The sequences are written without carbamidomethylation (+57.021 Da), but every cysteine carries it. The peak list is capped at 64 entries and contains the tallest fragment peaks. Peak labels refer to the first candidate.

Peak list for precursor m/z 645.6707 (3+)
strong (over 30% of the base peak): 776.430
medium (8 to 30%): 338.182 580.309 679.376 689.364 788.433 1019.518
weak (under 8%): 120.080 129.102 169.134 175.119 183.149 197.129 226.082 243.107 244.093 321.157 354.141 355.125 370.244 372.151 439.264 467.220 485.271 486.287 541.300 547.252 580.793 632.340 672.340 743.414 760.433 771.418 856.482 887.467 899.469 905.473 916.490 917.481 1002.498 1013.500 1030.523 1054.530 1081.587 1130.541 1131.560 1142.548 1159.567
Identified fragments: 776.430 = y6, 788.433 = b7, 580.309 = y4, 689.364 = b6, 1019.518 = y8, 338.182 = y2, 679.376 = y5, 916.490 = b8, 905.473 = y7, 1159.567 = b10, 760.433 = a7, 1002.498 = y8-NH3, 1030.523 = b9, 169.134 = PV-CO internal, 467.220 = y3, 887.467 = y7-H2O, 632.340 = b5, 175.119 = y1, 244.093 = QD internal, 197.129 = PV internal, 485.271 = b4, 1142.548 = b10-NH3, 370.244 = b3, 243.107 = QN internal, 1130.541 = y9-NH3, 321.157 = y2-NH3, 120.080 = imm F, 672.340 = b6-NH3, 1013.500 = b9-NH3, 372.151 = QNE internal, 899.469 = b8-NH3, 354.141 = QNE-H2O internal
Proposed peptide: KIQDFGVQNEPVLEYR
Estimated probability: 99%
Other possibilities: none
Modified residues: none
Elemental formula: C87H135N23O27
Precursor mass error: +0.3 ppm
Cleavages seen: 13 of 15
Taxon: Trichoplusia ni
Observed mass: 1933.990 Da
Termini: one end was not made by the enzyme

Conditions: Species in the dataset: Spodoptera frugiperda and Trichoplusia ni. Sample details: strain: High Five; material: cells; extract: tryptic peptides, high pH reversed-phase prefractionated; method: MaxQuant Andromeda peak list, HCD FTMS. The proteins underwent trypsin digestion. Where isotope peaks gave a fragment's charge, it was converted to its singly charged m/z.